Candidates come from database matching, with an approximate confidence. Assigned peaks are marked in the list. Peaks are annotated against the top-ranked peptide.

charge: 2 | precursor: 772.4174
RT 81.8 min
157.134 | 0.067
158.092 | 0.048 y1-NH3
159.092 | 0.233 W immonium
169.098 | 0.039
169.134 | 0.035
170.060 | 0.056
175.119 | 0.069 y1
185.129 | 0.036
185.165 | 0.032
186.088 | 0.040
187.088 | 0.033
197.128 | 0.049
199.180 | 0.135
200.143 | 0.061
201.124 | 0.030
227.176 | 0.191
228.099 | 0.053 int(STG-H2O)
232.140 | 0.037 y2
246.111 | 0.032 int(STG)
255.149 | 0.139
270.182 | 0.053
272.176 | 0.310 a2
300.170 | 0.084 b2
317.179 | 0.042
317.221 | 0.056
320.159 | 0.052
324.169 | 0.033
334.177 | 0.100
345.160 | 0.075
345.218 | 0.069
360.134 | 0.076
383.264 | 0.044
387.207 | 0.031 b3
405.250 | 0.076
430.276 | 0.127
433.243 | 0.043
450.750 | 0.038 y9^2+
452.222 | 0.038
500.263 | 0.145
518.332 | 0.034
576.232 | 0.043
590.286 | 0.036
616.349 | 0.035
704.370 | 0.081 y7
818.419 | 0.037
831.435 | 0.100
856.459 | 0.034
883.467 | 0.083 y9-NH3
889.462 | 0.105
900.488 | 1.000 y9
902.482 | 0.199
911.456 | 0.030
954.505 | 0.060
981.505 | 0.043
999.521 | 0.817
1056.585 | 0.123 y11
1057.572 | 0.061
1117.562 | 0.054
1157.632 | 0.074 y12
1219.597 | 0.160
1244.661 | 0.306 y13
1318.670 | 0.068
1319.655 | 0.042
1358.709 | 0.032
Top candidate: WLSTGVPVGTNVTGR - 99%
Modifications: none; Chemical formula: C68H110N20O21; Calculated mass: 1542.8154 Da; Precursor error: +3.1 ppm; Protein: Cytochrome C (Rmet_5347, Q1LCC0); Order not fixed by the main ion series: W1-L2, G5-V6, P7-V8, G9-T13

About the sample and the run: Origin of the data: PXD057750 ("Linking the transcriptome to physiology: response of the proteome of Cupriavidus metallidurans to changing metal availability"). The sample comes from Cupriavidus metallidurans CH34. Experimental condition: medium: Tris-buffered mineral salt medium with sodium gluconate. Proteolysis: trypsin. These are HCD spectra acquired on Orbitrap Exploris 480.